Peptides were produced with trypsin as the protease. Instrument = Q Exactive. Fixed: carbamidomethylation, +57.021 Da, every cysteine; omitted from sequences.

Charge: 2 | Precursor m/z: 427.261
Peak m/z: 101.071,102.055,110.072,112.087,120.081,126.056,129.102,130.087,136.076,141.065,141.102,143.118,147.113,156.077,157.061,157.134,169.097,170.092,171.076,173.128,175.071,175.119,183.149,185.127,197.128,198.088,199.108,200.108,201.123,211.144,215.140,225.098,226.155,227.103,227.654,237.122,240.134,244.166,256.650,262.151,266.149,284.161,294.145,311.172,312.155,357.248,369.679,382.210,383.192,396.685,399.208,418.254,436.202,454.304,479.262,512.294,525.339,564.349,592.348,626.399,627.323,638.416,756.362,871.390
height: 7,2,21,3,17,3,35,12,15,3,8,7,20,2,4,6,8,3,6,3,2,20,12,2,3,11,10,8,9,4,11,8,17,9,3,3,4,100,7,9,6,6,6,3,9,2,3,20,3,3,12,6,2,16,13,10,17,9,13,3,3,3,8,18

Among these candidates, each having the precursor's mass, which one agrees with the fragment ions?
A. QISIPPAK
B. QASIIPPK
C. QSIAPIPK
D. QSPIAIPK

C, that is, QSIAPIPK. The matched b and y ions number 2 for A, 4 for B, 7 for C and 4 for D.

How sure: 99%
Fragment matches: a1 at 101.071, y1-H2O at 129.102, y1-NH3 at 130.087, internal AP-CO at 141.102, y1 at 147.113, internal IA-CO at 157.134, internal AP at 169.097, internal SI-CO at 173.128, internal PI-CO at 183.149, internal IA at 185.127, b2-H2O at 198.088, internal SI at 201.123, internal PI at 211.144, y2-H2O at 226.155, y4++ at 227.654, y2 at 244.166, b3-H2O at 311.172, b3-NH3 at 312.155, y3 at 357.248, b4-H2O at 382.210, b4-NH3 at 383.192, p-H2O++ at 418.254, y4 at 454.304, b5-H2O at 479.262, y5 at 525.339, b6-H2O at 592.348, y6 at 638.416